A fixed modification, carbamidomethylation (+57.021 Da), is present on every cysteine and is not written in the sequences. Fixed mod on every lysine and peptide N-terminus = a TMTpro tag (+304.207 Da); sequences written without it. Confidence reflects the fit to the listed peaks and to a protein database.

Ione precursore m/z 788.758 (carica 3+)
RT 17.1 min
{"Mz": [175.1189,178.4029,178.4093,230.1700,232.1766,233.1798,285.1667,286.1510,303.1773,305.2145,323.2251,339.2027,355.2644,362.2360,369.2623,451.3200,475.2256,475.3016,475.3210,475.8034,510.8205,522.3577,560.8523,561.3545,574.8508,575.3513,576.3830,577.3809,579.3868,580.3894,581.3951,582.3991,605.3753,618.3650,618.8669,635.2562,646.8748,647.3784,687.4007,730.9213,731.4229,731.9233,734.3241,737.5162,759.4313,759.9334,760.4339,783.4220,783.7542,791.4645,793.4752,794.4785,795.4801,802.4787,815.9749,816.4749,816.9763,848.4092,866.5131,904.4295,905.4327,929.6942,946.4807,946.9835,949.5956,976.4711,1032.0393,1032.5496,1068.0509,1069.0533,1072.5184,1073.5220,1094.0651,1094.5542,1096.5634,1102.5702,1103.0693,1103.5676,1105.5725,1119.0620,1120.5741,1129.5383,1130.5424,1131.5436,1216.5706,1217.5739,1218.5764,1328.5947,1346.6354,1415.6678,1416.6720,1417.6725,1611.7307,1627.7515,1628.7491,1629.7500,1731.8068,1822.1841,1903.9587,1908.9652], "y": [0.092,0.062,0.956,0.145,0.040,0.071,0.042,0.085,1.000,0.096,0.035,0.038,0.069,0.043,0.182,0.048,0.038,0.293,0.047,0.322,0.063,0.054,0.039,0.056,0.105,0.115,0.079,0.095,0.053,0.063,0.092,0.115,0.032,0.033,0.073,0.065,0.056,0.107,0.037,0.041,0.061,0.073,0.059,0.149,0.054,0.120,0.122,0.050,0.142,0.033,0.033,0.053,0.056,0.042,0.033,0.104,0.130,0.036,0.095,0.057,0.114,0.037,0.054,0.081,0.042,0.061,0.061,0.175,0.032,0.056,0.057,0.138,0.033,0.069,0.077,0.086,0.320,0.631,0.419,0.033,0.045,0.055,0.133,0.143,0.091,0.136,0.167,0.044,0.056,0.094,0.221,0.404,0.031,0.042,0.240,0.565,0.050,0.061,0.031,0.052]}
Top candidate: KPDAQSGPAGLVCGDQR (99%)
Mods: only the fixed ones
Formula: C87[13C]14H168N26[15N]4O32S
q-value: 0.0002
Species: Homo sapiens
Stretches of unproven order: P2-D3, P8-A9, G14-D15
Peaks accounted for: 175.1189 y1; 285.1667 y2-H2O; 286.1510 y2-NH3; 303.1773 y2; 305.2145 intact tag; 339.2027 int(PAGL); 369.2623 b1 2+; 475.2256 y4; 475.3016 b3 2+; 475.8034 b3 2+ M+1; 510.8205 b4 2+; 574.8508 b5 2+; 575.3513 b5 2+ M+1; 618.3650 b6 2+; 635.2562 y5; 646.8748 b7 2+; 730.9213 b9 2+; 731.4229 b9 2+ M+1; 731.9233 b9 2+ M+2; 734.3241 y6; 737.5162 b1; 759.4313 b10 2+; 815.9749 b11 2+; 904.4295 y8; 949.5956 b3; 1072.5184 y10; 1129.5383 y11; 1216.5706 y12; 1217.5739 y12 M+1; 1218.5764 y12 M+2; 1415.6678 y14; 1627.7515 y16

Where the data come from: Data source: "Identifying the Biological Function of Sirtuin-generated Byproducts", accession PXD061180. Sample: Homo sapiens. Recorded for this sample: strain: HCT116; material: cell lysate; extract: soluble fraction after 48-58 °C heat gradient; multiplexed treatments: water control, O-acetyl-ADP-ribose, ADP-ribose, nicotinamide, NAD, AMP (1 mM each). The protease used was trypsin. The peptide ions were fragmented by HCD; the mass spectrometer was Orbitrap Fusion Lumos.